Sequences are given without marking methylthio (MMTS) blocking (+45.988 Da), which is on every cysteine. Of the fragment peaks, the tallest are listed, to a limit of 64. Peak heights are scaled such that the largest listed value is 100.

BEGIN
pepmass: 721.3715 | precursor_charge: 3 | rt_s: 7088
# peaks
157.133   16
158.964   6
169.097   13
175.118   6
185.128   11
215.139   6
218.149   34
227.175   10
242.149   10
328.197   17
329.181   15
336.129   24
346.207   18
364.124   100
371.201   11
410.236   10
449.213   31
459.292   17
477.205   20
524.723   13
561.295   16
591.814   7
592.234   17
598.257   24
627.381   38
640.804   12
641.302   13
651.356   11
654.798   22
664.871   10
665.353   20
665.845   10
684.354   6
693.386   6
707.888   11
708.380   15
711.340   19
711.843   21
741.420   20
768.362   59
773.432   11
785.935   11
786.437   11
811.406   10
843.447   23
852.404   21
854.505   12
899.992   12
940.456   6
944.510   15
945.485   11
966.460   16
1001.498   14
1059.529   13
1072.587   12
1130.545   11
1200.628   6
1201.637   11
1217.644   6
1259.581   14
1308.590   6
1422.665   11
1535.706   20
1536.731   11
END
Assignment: (pyro)-QDHIDNADRFILNPALQAK (almost certain, 99%)
Chemical formula: C95H148N28O30
Calculated mass: 2161.0916 Da
Precursor error: +0.5 ppm
Bonds covered: 12 of 18
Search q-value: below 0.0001
Organism: Saccharomyces cerevisiae
Neutral mass: 2161.093 Da
Explained peaks: 218.149 (y2) | 346.207 (y3) | 459.292 (y4) | 627.381 (y6) | 741.420 (y7) | 854.505 (y8) | 785.935 (y14^2+) | 843.447 (y15^2+) | 899.992 (y16^2+) | 684.354 (y18^3+) | 364.124 (b3) | 477.205 (b4) | 592.234 (b5) | 524.723 (b9^2+) | 598.257 (b10^2+) | 1308.590 (b11) | 654.798 (b11^2+) | 711.340 (b12^2+) | 1535.706 (b13) | 768.362 (b13^2+) | 852.404 (b15^2+) | 328.197 (y3-H2O) | 329.181 (y3-NH3) | 336.129 (a3) | 449.213 (a4) | 157.133 (internal AL-CO) | 169.097 (internal PA) | 185.128 (internal AL) | 227.175 (internal IL) | 242.149 (internal LQ) | 410.236 (internal PALQ) | 711.843 (b12^2+ isotope) | 786.437 (y14^2+ isotope)
Apparently also in the isolation window: FHLDQAVEEEGSNFSLGER (3+, m/z 722.00): 175.118 (y1) | 561.295 (y5) | 641.302 (b5) | 811.406 (b7) | 966.460 (y9)

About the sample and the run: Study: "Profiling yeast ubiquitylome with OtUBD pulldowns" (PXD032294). Sample from Saccharomyces cerevisiae. Cleaved with trypsin. For these measurements the instrument was Q Exactive.